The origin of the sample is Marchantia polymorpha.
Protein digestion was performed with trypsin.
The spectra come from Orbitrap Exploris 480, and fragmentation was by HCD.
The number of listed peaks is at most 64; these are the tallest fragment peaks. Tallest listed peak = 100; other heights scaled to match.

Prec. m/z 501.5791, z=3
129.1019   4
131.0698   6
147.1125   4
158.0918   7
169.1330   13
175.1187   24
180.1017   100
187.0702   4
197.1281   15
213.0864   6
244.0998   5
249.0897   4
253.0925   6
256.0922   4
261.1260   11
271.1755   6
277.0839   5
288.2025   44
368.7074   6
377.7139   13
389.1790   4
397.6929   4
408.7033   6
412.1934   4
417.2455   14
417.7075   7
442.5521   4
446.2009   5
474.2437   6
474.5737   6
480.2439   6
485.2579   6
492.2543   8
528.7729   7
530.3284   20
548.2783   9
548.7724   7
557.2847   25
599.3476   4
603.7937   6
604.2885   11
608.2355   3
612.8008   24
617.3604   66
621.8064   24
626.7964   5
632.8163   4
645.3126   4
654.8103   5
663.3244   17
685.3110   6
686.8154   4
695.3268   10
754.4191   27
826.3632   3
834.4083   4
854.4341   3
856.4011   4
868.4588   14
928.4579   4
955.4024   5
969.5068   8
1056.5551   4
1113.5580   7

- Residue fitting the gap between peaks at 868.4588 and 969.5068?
  The difference is 101.0480, which corresponds to threonine (T), residue mass 101.0477.

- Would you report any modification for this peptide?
  Yes, as follows: oxidation on M2.

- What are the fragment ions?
  y5+ at 617.3604, y2+ at 288.2025, y6+ at 754.4191, y10++ at 557.2847, y11-H2O++ at 612.8008, y1+ at 175.1187, y11++ at 621.8064, y4+ at 530.3284, y12-CH4SO++ at 663.3244, b2-CH4SO+ at 197.1281, y7+ at 868.4588, y3+ at 417.2455, y6++ at 377.7139, b2+ at 261.1260, y12++ at 695.3268, y10-H2O++ at 548.2783, y8+ at 969.5068, y9++ at 528.7729, y1-NH3+ at 158.0918, y10+ at 1113.5580, y10-NH3++ at 548.7724, b7-CH4SO+ at 685.3110, precursor-CH4SO+++ at 480.2439, y2-NH3+ at 271.1755, y6-H2O++ at 368.7074, y8++ at 485.2579, int(M[+15.9949]E) at 277.0839, y5-H2O+ at 599.3476, int(M[+15.9949]E-CO) at 249.0897, y12-NH3++ at 686.8154, int(EG) at 187.0702

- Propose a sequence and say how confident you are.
  LM[+15.9949]EGSTNHSIELR (prob. 0.99)

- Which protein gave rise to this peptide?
  Protein kinase domain-containing protein (AXG93_406s1640, A0A176VEG7), residues 839 to 851; the same sequence is also encoded elsewhere (other genes: 1).

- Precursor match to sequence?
  Error in ppm: -2.7 (calculated m/z 501.5804).